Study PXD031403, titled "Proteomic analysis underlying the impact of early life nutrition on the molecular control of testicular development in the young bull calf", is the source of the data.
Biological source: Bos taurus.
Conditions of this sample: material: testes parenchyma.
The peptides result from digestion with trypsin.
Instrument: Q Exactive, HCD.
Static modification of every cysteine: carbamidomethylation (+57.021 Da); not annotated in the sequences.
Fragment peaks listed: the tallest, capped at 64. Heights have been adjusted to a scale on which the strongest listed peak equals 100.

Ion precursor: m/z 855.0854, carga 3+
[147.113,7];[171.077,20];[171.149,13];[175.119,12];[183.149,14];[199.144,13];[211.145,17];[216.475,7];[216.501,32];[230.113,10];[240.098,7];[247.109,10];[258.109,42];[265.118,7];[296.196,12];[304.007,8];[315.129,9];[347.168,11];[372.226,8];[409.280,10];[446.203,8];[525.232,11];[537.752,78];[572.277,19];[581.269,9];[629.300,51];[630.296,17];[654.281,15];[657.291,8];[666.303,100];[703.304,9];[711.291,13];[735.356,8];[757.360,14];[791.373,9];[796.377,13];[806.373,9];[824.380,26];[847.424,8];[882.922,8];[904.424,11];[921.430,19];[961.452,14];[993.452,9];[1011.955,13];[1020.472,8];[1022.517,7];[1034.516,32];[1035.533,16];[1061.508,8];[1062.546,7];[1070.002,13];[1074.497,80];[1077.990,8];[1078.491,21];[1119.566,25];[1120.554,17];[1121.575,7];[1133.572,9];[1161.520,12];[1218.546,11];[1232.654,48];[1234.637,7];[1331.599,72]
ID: VVPLP(ox)GP(ox)P(ox)GAEGLP(ox)GSP(ox)GFQGPQGDR
P(correct): 70%
Observed mass: 2562.234 Da
Identified fragments: int. P(ox)G = 171.077, a2 = 171.149, y1 = 175.119, int. PL-CO = 183.149, b2 = 199.144, int. PL = 211.145, int. GAE-H2O = 240.098, int. GAE = 258.109, b3 = 296.196, int. GAEG = 315.129, y3 = 347.168, b4 = 409.280, int. P(ox)GFQ = 446.203, int. P(ox)GP(ox)P(ox)GA = 525.232, y10++ = 537.752, y5 = 572.277, y11++ = 581.269, y6 = 629.300, y13-H2O++ = 657.291, y13++ = 666.303, y7 = 757.360, y8 = 904.424, y9 = 961.452, b11 = 1062.546, y10 = 1074.497, y22++ = 1077.990, b12 = 1119.566, y11 = 1161.520, y12 = 1218.546, b13 = 1232.654, y13 = 1331.599